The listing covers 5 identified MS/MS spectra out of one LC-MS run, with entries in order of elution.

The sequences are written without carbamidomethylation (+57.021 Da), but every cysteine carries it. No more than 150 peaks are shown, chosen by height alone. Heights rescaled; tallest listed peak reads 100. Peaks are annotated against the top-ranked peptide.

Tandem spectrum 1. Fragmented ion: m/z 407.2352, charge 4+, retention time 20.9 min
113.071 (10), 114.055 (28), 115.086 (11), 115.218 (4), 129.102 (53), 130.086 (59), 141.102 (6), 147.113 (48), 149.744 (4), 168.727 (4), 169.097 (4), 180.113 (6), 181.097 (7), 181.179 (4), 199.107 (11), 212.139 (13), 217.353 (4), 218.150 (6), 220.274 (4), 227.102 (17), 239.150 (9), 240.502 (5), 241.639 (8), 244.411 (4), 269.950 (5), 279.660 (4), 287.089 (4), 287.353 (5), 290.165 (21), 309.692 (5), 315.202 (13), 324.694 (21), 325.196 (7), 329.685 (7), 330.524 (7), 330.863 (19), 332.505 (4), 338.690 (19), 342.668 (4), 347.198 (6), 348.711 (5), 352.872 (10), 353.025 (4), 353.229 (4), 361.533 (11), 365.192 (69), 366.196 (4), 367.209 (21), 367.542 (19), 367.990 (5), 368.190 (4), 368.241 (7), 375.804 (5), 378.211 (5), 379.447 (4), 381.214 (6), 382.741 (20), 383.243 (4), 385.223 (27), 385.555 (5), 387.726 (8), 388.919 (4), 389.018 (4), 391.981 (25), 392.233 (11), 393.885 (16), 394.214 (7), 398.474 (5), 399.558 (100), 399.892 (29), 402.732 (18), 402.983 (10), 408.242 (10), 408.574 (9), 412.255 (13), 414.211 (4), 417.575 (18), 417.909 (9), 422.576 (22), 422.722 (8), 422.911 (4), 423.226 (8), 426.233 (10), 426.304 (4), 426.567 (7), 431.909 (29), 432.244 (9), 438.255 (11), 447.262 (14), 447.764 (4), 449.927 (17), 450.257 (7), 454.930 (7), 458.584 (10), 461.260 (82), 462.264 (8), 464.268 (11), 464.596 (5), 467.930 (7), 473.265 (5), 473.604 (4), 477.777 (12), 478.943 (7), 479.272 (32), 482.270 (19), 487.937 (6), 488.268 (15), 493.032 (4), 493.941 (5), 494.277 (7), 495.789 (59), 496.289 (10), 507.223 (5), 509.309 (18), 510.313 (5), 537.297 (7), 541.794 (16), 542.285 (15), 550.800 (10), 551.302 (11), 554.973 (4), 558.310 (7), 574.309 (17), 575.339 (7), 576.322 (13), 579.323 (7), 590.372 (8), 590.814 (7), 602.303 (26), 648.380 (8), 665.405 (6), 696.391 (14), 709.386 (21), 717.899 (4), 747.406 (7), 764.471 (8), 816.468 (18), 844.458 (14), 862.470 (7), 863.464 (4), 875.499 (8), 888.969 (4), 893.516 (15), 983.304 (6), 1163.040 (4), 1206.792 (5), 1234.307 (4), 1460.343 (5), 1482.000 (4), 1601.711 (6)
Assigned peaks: 147.113 (y1 +K), 218.150 (y2 +A), 315.202 (y3 +P), 412.255 (y4 +P), 509.309 (y5 +P), 665.405 (y6 +R), 764.471 (y7 +V), 382.741 (y7^2), 893.516 (y8 +E), 447.262 (y8^2), 495.789 (y9^2 +P), 330.863 (y9^3), 227.102 (b2 +Q(+0.98)P), 367.209 (b6^2), 493.941 (b13^3), 129.102 (y1-18), 130.086 (y1-17), 648.380 (y6-17), 324.694 (y6-17^2), 875.499 (y8-18), 438.255 (y8-18^2), 365.192 (b3-18), 422.722 (b7-18^2), 550.800 (b9-17^2), 199.107 (a2), 402.732 (p-18^4), 402.983 (p-17^4), 353.229 (int. VRP), 482.270 (int. RPEV), 579.323 (int. PRPEV), 325.196 (y6-17^2 13C), 366.196 (b3-18 13C), 383.243 (y7^2 13C), 423.226 (b7-18^2 13C), 447.764 (y8^2 13C), 494.277 (b13^3 13C), 496.289 (y9^2 13C), 510.313 (y5 13C), 551.302 (b9-17^2 13C)
Top hit: Q(+0.98)PRPRPEVRPPPAK
Estimated probability: 85%
Other candidates: QPRPR(+0.98)PEVRPPPAK (confidence 10%)
Same sequence; the site is what is uncertain.
Protein match: Myelin-associated oligodendrocyte basic protein (MOBP, Q13875)
Taxon: Homo sapiens
Neutral mass: 1624.912 Da

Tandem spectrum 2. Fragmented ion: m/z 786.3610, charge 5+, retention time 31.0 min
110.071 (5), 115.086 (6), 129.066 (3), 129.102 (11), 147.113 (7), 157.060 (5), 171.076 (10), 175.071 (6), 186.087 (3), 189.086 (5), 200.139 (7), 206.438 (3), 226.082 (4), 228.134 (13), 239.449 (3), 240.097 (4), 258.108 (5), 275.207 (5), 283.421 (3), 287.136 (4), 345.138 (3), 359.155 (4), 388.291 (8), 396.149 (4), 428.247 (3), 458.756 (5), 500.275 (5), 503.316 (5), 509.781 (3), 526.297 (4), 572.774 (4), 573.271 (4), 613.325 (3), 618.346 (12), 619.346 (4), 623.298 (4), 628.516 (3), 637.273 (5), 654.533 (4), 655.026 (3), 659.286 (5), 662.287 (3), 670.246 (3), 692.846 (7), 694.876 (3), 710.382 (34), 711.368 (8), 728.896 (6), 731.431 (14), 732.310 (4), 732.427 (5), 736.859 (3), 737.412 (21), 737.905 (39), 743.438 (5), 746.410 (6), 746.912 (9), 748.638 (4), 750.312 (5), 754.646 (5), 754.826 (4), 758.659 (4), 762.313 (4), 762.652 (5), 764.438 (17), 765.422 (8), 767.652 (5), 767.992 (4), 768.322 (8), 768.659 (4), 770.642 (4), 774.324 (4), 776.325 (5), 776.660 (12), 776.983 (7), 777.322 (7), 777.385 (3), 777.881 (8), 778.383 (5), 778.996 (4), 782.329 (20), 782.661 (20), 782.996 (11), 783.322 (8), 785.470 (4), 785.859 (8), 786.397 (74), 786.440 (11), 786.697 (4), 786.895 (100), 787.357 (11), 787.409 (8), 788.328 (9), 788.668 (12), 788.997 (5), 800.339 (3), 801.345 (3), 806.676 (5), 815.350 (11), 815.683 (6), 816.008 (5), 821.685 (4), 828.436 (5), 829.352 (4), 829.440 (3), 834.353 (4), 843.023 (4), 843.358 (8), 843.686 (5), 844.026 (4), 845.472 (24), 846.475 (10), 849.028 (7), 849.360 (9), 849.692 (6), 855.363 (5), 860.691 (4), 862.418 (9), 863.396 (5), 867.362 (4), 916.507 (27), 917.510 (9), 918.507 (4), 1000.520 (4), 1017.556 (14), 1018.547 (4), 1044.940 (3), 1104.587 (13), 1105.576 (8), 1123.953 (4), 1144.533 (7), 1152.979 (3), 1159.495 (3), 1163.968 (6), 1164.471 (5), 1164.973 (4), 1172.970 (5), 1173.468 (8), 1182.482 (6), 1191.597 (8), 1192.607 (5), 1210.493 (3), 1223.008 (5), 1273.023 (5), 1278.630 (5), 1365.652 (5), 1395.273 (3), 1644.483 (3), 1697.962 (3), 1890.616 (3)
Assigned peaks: 147.113 (y1 +K), 275.207 (y2 +K), 388.291 (y3 +L), 503.316 (y4 +D), 618.346 (y5 +D), 731.431 (y6 +I), 845.472 (y7 +N), 916.507 (y8 +A), 458.756 (y8^2), 1017.556 (y9 +T), 1104.587 (y10 +S), 768.322 (b6), 732.310 (b12^2), 754.646 (b20^3), 788.328 (b21^3 +T), 129.102 (y1-18), 828.436 (y7-17), 1000.520 (y9-17), 500.275 (y9-18^2), 750.312 (b6-18), 1173.468 (b21-17^2), 1223.008 (b22-17^2), 189.086 (a2), 287.136 (int. TAN), 396.149 (int. EQ(+0.98)H), 110.071 (imm. H), 619.346 (y5 13C), 732.427 (y6 13C), 788.668 (b21^3 13C), 788.997 (b21^3 13C2), 829.440 (y7-17 13C), 846.475 (y7 13C), 917.510 (y8 13C), 918.507 (y8 13C2)
Top hit: ESREQ(+0.98)HQHSDLDSNQTHSSGTVTSSSSTANIDDLKK
Estimated probability: 85%
Other candidates: other (confidence 15%)
Protein match: Cytoskeleton-associated protein 5 (CKAP5, Q14008)
Taxon: Homo sapiens
Neutral mass: 3926.769 Da

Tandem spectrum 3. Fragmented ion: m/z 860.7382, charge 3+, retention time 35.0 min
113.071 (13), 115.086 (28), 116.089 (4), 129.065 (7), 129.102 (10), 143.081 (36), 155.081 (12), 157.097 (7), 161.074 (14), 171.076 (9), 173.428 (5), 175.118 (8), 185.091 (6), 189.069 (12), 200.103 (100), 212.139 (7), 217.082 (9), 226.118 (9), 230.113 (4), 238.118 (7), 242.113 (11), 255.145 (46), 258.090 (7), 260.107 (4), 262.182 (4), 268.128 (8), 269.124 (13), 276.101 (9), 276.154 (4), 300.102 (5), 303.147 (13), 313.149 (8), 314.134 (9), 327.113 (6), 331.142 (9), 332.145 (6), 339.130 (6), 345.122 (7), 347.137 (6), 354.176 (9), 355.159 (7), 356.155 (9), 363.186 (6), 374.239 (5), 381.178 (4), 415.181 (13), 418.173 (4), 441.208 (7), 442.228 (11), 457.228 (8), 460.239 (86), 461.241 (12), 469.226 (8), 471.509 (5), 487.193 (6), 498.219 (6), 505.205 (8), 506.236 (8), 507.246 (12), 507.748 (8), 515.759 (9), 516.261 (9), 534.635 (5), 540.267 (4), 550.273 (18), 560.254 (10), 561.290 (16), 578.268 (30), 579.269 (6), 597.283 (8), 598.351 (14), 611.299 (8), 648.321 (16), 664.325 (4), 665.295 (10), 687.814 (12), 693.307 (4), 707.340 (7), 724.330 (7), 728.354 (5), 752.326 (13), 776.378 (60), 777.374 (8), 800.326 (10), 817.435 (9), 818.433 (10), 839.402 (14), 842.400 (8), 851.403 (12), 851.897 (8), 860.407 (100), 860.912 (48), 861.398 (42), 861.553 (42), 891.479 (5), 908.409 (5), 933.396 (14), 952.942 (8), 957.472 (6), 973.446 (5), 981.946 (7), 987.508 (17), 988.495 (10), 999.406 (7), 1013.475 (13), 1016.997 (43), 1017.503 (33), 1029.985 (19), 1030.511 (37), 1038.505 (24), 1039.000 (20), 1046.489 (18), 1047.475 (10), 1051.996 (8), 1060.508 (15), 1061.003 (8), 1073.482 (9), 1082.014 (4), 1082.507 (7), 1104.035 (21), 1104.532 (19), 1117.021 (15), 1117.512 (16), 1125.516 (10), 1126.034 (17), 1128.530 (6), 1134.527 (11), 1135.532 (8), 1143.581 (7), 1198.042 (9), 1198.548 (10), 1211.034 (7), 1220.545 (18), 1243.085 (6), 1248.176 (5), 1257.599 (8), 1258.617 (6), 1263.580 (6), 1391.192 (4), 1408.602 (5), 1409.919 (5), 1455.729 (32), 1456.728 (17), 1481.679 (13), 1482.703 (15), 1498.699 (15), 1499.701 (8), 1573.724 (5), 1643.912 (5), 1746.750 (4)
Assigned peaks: 276.154 (y2 +EK), 363.186 (y3 +S), 460.239 (y4 +P), 561.290 (y5 +T), 648.321 (y6 +S), 776.378 (y8 +GA), 1030.511 (y10 +PR(+0.98)), 515.759 (y10^2), 1143.581 (y11 +L), 1038.505 (y20^2), 1082.014 (y21^2 +S), 1125.516 (y22^2 +S), 143.081 (b2 +AA), 200.103 (b3 +G), 331.142 (b4 +M), 418.173 (b5 +S), 505.205 (b6 +S), 129.102 (y1-18), 442.228 (y4-18), 1013.475 (y10-17), 507.246 (y10-17^2), 952.942 (y18-17^2), 1029.985 (y20-17^2), 1117.021 (y22-17^2), 1211.034 (y24-17^2), 487.193 (b6-18), 1051.996 (b22-18^2), 115.086 (a2), 303.147 (a4), 226.118 (int. PGA), 242.113 (int. SPG), 258.090 (int. GMS-18), 260.107 (int. AGM), 276.101 (int. GMS), 313.149 (int. SPGA), 314.134 (int. PSE), 347.137 (int. AGMS), 354.176 (int. PGAQ), 415.181 (int. TPSE), 441.208 (int. PGAQS), 469.226 (int. PEEL), 578.268 (int. PGAQSH), 116.089 (a2 13C), 461.241 (y4 13C), 507.748 (y10-17^2 13C), 516.261 (y10^2 13C), 579.269 (int. PGAQSH 13C), 1039.000 (y20^2 13C), 1082.507 (y21^2 13C)
Top hit: AAGMSSPGAQSHPEELPR(+0.98)GASTPSEK
Estimated probability: 90%
Other candidates: -
Protein match: Unconventional myosin-IXb (MYO9B, Q13459)
Taxon: Homo sapiens
Neutral mass: 2579.193 Da

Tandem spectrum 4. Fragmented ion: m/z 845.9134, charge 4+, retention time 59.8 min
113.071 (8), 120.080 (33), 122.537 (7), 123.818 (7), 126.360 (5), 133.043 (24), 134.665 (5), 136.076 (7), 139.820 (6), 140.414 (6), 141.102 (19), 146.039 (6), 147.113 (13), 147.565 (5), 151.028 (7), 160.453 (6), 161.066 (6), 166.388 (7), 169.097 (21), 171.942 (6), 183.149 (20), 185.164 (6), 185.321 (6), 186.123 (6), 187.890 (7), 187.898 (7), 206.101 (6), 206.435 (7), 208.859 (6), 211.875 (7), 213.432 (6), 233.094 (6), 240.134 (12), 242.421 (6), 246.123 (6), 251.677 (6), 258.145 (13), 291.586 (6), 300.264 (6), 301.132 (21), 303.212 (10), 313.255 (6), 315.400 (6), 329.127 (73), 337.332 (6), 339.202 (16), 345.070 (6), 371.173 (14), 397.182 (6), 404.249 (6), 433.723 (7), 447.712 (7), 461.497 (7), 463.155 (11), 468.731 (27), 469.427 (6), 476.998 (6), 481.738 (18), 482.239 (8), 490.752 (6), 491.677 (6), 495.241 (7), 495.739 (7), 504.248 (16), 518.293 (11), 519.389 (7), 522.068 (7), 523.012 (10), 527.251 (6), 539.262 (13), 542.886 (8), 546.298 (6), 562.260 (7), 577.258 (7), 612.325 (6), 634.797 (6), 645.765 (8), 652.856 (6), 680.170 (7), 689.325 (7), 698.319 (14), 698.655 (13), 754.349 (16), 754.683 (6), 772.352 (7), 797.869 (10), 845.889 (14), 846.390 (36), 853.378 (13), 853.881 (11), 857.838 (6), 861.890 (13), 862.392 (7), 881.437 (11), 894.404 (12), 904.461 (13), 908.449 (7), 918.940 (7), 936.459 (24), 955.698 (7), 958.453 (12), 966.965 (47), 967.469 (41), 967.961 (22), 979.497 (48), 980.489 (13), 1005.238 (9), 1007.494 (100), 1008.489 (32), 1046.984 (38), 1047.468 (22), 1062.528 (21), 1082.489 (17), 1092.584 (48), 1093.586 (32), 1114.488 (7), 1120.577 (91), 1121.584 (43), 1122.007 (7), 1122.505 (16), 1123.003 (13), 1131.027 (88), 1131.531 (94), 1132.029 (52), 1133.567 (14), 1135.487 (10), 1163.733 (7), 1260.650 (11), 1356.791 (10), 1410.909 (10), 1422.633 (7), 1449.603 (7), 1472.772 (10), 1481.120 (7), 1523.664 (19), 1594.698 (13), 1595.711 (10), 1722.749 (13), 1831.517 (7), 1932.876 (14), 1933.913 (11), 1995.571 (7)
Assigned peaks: 147.113 (y1 +K), 404.249 (y3 +KE), 518.293 (y4 +N), 904.461 (y7 +KEE), 1062.528 (y9 +AS), 1133.567 (y10 +A), 1422.633 (y12 +CE), 1523.664 (y13 +T), 1594.698 (y14 +A), 797.869 (y14^2), 861.890 (y15^2 +Q), 966.965 (y17^2 +PI), 1046.984 (y18^2 +C), 698.319 (y18^3), 1082.489 (y19^2 +A), 1131.027 (y20^2 +P), 754.349 (y20^3), 546.298 (b4), 936.459 (b7 +EFN), 468.731 (b7^2), 1007.494 (b8 +A), 504.248 (b8^2), 1120.577 (b9 +L), 258.145 (y2-18), 853.378 (y15-17^2), 958.453 (y17-17^2), 1122.007 (y20-18^2), 1122.505 (y20-17^2), 495.241 (b8-18^2), 495.739 (b8-17^2), 979.497 (a8), 1092.584 (a9), 141.102 (int. PA-28), 169.097 (int. PA), 329.127 (int. PAC), 339.202 (int. PIQ), 371.173 (int. CPI), 539.262 (int. PACPI), 562.260 (int. FREE), 120.080 (imm. F), 133.043 (imm. C(cam)), 698.655 (y18^3 13C), 754.683 (y20^3 13C), 853.881 (y15-17^2 13C), 862.392 (y15^2 13C), 967.469 (y17^2 13C), 1008.489 (b8 13C), 1093.586 (a9 13C), 1121.584 (b9 13C), 1123.003 (y20-17^2 13C), 1131.531 (y20^2 13C), 1132.029 (y20^2 13C2), 1595.711 (y14 13C)
Top hit: LFREEFNALPACPIQATCEAASKEENKEK
Estimated probability: 99%
Other candidates: -
Protein match: Receptor-type tyrosine-protein phosphatase alpha (PTPRA, P18433)
Taxon: Homo sapiens
Neutral mass: 3379.624 Da

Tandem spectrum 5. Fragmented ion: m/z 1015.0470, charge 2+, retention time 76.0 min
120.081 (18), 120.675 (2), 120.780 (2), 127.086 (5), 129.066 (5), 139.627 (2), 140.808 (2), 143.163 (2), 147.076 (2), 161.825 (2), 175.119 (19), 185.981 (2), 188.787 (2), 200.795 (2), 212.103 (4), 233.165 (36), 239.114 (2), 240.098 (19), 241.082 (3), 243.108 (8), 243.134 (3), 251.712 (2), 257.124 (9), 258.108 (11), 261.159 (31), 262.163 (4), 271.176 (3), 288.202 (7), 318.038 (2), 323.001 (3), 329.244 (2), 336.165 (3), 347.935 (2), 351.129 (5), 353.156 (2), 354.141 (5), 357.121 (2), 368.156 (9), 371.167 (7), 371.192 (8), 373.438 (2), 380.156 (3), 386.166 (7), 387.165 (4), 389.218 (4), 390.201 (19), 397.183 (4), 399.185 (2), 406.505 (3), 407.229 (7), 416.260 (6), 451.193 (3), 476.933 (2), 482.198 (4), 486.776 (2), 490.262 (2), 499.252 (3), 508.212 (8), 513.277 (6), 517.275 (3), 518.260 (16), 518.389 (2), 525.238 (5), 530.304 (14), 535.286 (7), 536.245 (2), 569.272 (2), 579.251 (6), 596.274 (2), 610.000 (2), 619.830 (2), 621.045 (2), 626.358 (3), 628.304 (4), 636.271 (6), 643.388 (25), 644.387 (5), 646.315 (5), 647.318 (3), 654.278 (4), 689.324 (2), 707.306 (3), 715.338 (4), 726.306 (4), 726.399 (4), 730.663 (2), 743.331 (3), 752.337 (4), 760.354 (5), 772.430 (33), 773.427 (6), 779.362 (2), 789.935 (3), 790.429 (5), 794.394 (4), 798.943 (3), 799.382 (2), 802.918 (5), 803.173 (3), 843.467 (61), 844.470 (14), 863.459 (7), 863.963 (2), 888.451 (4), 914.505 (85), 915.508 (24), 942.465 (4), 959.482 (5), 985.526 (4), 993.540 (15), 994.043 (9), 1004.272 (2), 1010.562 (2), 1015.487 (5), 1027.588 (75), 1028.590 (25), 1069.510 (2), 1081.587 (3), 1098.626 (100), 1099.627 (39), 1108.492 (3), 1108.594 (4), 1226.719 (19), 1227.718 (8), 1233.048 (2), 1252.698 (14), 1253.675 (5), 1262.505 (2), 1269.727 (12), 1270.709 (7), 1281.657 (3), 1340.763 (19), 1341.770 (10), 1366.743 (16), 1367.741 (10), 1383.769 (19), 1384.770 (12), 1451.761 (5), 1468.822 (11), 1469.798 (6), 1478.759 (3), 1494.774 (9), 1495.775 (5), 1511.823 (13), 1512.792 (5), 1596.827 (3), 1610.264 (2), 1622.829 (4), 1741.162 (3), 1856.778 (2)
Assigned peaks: 175.119 (y1 +R), 288.202 (y2 +L), 416.260 (y3 +Q), 530.304 (y4 +N), 643.388 (y5 +L), 772.430 (y6 +E), 843.467 (y7 +A), 914.505 (y8 +A), 1027.588 (y9 +L), 1098.626 (y10 +A), 1269.727 (y11 +K(+43.01)), 1383.769 (y12 +N), 1511.823 (y13 +Q), 261.159 (b2 +FL), 390.201 (b3 +E), 518.260 (b4 +Q), 646.315 (b5 +Q), 760.354 (b6 +N), 271.176 (y2-17), 513.277 (y4-17), 626.358 (y5-17), 1010.562 (y9-17), 1252.698 (y11-17), 1366.743 (y12-17), 628.304 (b5-18), 743.331 (b6-17), 233.165 (a2), 490.262 (a4), 240.098 (int. EQ-18), 243.108 (int. QN), 243.134 (int. LE), 257.124 (int. QQ), 258.108 (int. EQ), 368.156 (int. EQQ-18), 371.167 (int. QQN), 371.192 (int. LEQ), 386.166 (int. EQQ), 499.252 (int. LEQQ), 120.081 (imm. F), 262.163 (b2 13C), 644.387 (y5 13C), 647.318 (b5 13C), 773.427 (y6 13C), 844.470 (y7 13C), 915.508 (y8 13C), 1028.590 (y9 13C), 1099.627 (y10 13C), 1367.741 (y12-17 13C), 1384.770 (y12 13C)
Top hit: FLEQQNK(+43.01)ALAAELNQLR
Estimated probability: 99%
Other candidates: -
Protein match: Glial fibrillary acidic protein (GFAP, P14136)
Taxon: Homo sapiens
Neutral mass: 2028.079 Da

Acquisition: The specimen is from Homo sapiens. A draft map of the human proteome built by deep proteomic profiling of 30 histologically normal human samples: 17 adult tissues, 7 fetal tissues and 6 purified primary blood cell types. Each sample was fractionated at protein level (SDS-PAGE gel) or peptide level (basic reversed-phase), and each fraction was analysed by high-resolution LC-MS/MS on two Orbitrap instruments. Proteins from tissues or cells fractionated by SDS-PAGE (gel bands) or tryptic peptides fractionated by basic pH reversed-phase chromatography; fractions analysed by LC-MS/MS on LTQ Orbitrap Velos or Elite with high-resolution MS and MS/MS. Experimental condition: clinical group: histologically normal; time: adult; material: spinal cord; extract: basic reversed-phase peptide fractionation; method: basic reversed-phase fractionation, LTQ Orbitrap Elite; fraction: 18. Protein cleavage by trypsin. Method used for fragmentation: HCD.